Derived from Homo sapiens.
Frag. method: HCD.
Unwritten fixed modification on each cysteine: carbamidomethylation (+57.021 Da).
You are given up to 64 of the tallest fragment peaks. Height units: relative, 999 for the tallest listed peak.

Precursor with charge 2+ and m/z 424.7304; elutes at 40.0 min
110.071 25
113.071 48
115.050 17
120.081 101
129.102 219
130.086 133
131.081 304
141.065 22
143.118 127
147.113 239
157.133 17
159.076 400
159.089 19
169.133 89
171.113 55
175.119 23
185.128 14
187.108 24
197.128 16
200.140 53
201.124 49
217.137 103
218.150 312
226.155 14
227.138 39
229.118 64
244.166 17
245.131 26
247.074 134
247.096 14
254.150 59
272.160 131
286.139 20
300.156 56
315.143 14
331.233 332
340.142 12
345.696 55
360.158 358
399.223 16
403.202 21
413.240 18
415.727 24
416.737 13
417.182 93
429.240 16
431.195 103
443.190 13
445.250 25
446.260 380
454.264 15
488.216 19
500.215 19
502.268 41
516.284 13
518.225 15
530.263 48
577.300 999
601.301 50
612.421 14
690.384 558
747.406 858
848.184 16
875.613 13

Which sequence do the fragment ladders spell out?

Given a precursor m/z of 424.7304 and a charge of 2+, the neutral mass equals 847.446 Da.

y-ion ladder, read starting at the C-terminus, from H2O plus a proton (19.018):
y1 147.113: +128.095 = K
y2 218.150: +71.037 = A
y3 331.233: +113.083 = L/I
y4 446.260: +115.027 = D
y5 577.300: +131.040 = M
y6 690.384: +113.084 = L/I
y7 747.406: +57.022 = G
From the last y ion up to MH+: 101.05 = T

From the N-terminus, the b series, with one proton (1.007) as its origin:
b2 159.076: +158.069 = a gap that fits A + S, or G + T (order open)
b3 272.160: +113.084 = L/I
b4 403.202: +131.042 = M
b5 518.225: +115.023 = D
What remains between the final b ion and the whole peptide (MH+, less water)? 312.22 = tentatively R + R

The peptide matched here is TGLMDLAK; its mass is calculated as 847.447 Da. Note that the steps do not separate L from I.

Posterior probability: 0.99
Annotation:
m/z 577.300: y5
m/z 747.406: y7
m/z 690.384: y6
m/z 159.076: b2
m/z 446.260: y4
m/z 360.158: internal-LMD
m/z 331.233: y3
m/z 218.150: y2
m/z 131.081: a2
m/z 147.113: y1
m/z 129.102: y1-H2O
m/z 247.074: internal-MD
m/z 130.086: y1-NH3
m/z 272.160: b3
m/z 143.118: internal-GL-CO
m/z 431.195: internal-MDLA
m/z 217.137: internal-LM-CO
m/z 417.182: internal-GLMD
m/z 229.118: internal-DL
m/z 254.150: b3-H2O
m/z 300.156: internal-DLA
m/z 345.696: y6²⁺
m/z 171.113: internal-GL
m/z 200.140: y2-H2O
m/z 201.124: y2-NH3
m/z 245.131: internal-LM
m/z 415.727: precursor-H2O²⁺
m/z 141.065: b2-H2O
m/z 403.202: b4
m/z 500.215: b5-H2O
m/z 244.166: a3
m/z 157.133: internal-LA-CO
m/z 518.225: b5
m/z 185.128: internal-LA